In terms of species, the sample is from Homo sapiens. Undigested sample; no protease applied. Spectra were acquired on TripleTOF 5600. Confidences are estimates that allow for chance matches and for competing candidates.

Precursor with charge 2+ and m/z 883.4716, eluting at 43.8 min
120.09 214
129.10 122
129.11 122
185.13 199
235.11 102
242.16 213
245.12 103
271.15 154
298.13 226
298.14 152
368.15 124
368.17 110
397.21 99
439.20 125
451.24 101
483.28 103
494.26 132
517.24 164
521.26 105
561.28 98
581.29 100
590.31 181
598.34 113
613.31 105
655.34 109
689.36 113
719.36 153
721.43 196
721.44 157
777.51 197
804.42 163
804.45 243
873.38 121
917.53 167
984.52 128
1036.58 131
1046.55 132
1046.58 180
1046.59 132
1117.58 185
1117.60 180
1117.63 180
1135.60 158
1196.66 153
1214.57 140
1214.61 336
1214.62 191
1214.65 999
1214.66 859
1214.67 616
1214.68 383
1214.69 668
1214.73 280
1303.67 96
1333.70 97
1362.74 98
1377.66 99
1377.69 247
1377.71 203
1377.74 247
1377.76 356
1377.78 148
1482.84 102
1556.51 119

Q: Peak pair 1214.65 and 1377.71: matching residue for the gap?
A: Observed 163.06, residue mass 163.06, matched to tyrosine (Y).

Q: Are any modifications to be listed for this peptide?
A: No, none to report.

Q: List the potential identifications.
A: ALGFYPAEITLTWQR
Reliability: high

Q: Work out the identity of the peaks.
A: 590.31: y4, 689.36: y11++, 804.45: y6, 917.53: y7, 1046.55: y8, 1117.60: y9, 1196.66: y10-H2O, 1214.65: y10, 1377.71: y11

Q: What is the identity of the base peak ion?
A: m/z 1214.65 is labelled y10, which refers to the last 10 residues (PAEITLTWQR), charge 1+.

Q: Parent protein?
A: HLA class I histocompatibility antigen, A alpha chain (HLA-A, P04439), residues 229 to 243 (shared; other genes: 4).